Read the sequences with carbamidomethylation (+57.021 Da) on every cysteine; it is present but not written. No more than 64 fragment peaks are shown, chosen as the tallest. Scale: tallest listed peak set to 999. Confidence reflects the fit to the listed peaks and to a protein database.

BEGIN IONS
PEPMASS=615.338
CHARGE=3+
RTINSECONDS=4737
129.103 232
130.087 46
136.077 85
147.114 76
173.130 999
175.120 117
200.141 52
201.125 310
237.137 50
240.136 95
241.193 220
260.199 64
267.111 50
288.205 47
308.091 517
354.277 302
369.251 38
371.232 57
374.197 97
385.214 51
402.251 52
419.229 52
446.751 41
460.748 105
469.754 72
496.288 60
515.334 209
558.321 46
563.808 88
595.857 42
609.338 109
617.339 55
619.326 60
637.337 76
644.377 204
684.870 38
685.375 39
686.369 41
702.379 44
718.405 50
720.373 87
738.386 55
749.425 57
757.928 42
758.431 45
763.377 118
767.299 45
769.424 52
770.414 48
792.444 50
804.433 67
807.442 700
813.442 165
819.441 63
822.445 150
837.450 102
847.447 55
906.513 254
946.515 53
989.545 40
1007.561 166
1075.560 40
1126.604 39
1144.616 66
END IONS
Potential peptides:
1. TVEKLEHTVYELNIR (confidence 99%)
Formula: C82H134N22O26
Matched intensity: 60%
Bond coverage: 12 of 14
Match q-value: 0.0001
Fragment ions: Imm-Y at 136.077, a2 at 173.130, y1 at 175.120, b2 at 201.125, int EH at 267.111, y2 at 288.205, int EKL at 371.232, y3 at 402.251, b7++ at 419.229, b8-H2O++ at 460.748, b8++ at 469.754, y4 at 515.334, y9-H2O++ at 563.808, parent-H2O+++ at 609.338, y10++ at 637.337, y5 at 644.377, y11-H2O++ at 684.870, y11-H2O++ 13C at 685.375, y12++ at 757.928, y12++ 13C at 758.431, y6 at 807.442, y13-H2O++ at 813.442, b7-H2O at 819.441, y13++ at 822.445, b7 at 837.450, y7 at 906.513, y8-H2O at 989.545, y8 at 1007.561, y9-H2O at 1126.604, y9 at 1144.616

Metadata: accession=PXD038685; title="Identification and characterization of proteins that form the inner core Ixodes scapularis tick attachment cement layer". The study's record names Ixodes scapularis and Oryctolagus cuniculus. Experimental condition: extract: urea protein extract, trypsin digest. For digestion, trypsin was used. Instrument: Q Exactive HF.